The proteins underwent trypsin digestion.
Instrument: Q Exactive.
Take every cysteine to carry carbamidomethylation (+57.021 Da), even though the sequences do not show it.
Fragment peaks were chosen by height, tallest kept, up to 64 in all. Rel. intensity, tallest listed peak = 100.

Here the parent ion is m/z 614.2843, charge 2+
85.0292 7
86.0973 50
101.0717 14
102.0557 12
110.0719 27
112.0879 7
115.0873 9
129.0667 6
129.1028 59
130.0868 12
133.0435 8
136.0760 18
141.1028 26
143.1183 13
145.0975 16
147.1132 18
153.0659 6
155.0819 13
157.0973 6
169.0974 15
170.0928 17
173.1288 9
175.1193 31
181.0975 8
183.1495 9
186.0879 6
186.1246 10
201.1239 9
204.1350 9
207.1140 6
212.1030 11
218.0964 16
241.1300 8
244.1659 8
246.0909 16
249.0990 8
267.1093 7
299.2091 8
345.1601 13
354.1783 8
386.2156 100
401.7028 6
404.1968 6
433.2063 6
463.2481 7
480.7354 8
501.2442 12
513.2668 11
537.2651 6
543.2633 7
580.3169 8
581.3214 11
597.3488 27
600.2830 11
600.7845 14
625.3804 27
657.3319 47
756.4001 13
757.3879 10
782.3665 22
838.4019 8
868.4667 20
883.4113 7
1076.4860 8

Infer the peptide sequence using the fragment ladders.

Given a precursor m/z of 614.2843 and a charge of 2+, the neutral mass equals 1226.554 Da.

We read the y series from the C-terminus, starting from water plus a proton (19.018):
y1 147.1132: +128.0954 = K
y2 244.1659: +97.0527 = P
y3 404.1968: +160.0309 = C(+57.02)
y? 782.3665: +378.1697 = an open gap
y? 883.4113: +101.0448 = T
Delta (MH+ - last y): 344.15 = an open gap

Series: b; read from: N-terminus; start: a proton (1.007):
b2 246.0909: +245.0836 = possibly M + N
b3 345.1601: +99.0692 = V
b5 543.2633: +198.1032 = possibly P + T
b6 600.2830: +57.0197 = G

Given the precursor mass, the b ion at 543.2633 and the y ion at 782.3665 break bonds that are 97.06 apart: P
Given the precursor mass, the b ion at 600.2830 and the y ion at 404.1968 break bonds that are 224.09 apart: possibly H + S

Reading, N- to C-terminus: [245.0836]VTPG[224.09]CPK (unresolved stretches are given as masses).

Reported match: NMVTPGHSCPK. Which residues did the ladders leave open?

- NM: calculated 245.083, observed 245.0836
- HS: calculated 224.091, observed 224.09
Whole peptide: calculated 1226.554 Da, measured 1226.554.

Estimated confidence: confident
Peak assignments: 110.0719 is imm(H), 129.1028 is y1-H2O, 130.0868 is y1-NH3, 133.0435 is imm(C(cam)), 147.1132 is y1, 218.0964 is a2, 244.1659 is y2, 246.0909 is b2, 345.1601 is b3, 404.1968 is y3, 433.2063 is y8-H2O++, 543.2633 is b5, 600.2830 is b6, 782.3665 is y7, 883.4113 is y8